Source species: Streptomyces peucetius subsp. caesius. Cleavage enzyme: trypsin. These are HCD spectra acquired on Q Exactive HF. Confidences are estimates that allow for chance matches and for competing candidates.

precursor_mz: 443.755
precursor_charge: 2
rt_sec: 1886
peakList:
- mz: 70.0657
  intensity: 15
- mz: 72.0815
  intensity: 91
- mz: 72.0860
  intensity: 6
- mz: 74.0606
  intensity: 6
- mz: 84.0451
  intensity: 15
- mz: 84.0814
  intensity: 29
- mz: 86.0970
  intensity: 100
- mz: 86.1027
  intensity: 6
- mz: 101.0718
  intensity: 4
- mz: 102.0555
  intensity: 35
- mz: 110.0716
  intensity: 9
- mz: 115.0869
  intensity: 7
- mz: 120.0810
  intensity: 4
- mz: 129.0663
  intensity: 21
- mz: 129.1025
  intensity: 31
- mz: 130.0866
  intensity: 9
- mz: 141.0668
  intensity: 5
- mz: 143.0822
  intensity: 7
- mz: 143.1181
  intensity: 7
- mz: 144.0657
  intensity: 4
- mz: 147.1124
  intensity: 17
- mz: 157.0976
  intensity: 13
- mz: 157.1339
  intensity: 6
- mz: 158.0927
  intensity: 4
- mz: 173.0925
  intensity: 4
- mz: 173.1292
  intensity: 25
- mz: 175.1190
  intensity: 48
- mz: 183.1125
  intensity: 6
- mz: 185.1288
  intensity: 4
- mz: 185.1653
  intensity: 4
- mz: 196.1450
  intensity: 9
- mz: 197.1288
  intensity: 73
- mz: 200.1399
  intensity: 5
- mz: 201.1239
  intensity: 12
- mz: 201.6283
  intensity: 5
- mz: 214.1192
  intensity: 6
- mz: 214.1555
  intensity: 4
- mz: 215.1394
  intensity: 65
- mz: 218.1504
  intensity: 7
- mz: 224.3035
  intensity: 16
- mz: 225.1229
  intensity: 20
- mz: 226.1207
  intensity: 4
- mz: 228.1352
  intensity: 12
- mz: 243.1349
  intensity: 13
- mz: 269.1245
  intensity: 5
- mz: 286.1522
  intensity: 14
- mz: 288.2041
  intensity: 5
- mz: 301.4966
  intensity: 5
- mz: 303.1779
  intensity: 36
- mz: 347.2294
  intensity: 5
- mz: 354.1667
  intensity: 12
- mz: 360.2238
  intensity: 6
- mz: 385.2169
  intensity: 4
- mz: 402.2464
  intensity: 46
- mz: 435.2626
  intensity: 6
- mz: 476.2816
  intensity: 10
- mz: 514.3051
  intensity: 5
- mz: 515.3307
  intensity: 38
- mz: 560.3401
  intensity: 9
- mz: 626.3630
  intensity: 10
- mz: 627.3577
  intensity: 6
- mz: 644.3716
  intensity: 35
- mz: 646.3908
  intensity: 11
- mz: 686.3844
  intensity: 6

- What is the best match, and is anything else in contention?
  EIELVQR
Conf.: secure, 99%

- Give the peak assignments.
  175.1190: y1 | 303.1779: y2 | 402.2464: y3 | 515.3307: y4 | 644.3716: y5 | 243.1349: b2 | 158.0927: y1-NH3 | 286.1522: y2-NH3 | 385.2169: y3-NH3 | 626.3630: y5-H2O | 225.1229: b2-H2O | 354.1667: b3-H2O | 102.0555: a1 | 215.1394: a2 | 200.1399: int VQ-CO | 228.1352: int VQ | 72.0815: immonium V | 84.0451: immonium E-H2O | 86.0970: immonium L/I | 101.0718: immonium Q